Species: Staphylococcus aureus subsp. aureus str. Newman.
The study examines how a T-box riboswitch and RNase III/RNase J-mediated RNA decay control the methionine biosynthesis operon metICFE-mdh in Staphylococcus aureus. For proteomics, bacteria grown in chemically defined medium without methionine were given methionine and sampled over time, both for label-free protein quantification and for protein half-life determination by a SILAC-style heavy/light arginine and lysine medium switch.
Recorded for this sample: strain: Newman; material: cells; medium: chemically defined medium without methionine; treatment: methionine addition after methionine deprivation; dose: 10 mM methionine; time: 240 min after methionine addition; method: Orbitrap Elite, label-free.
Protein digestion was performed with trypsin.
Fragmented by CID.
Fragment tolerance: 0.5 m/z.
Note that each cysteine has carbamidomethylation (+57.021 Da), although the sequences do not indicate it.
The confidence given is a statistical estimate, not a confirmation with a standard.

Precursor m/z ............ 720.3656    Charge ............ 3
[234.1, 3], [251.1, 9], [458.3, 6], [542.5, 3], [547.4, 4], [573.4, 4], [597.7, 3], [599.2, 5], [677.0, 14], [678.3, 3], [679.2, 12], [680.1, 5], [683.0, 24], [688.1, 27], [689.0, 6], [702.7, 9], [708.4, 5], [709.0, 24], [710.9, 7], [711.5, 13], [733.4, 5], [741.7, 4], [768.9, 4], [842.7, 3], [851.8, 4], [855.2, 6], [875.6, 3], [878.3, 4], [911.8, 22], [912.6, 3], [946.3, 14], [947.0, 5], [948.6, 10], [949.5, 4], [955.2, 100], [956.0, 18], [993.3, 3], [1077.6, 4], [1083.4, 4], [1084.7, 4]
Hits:
* IHSINIKEFETNCDGILR - 0.99
Modifications: only the fixed ones | Chemical formula: C93H151N27O30S | Theoretical neutral mass: 2158.0841 Da | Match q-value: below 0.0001 | Protein's organism: Staphylococcus aureus | Neutral mass: 2158.075 Da | Stretches of unproven order: N5-I6, K7-F9, T11-N12, G15-R18
Ion assignments: 251.1 b2, 458.3 y4, 547.4 b5-H2O, 573.4 y5, 678.3 b6, 683.0 y17+++, 733.4 y6, 741.7 y12++, 855.2 y14++, 911.8 y15++, 946.3 y16-H2O++, 948.6 y8, 949.5 y8 isotope, 955.2 y16++, 1077.6 y9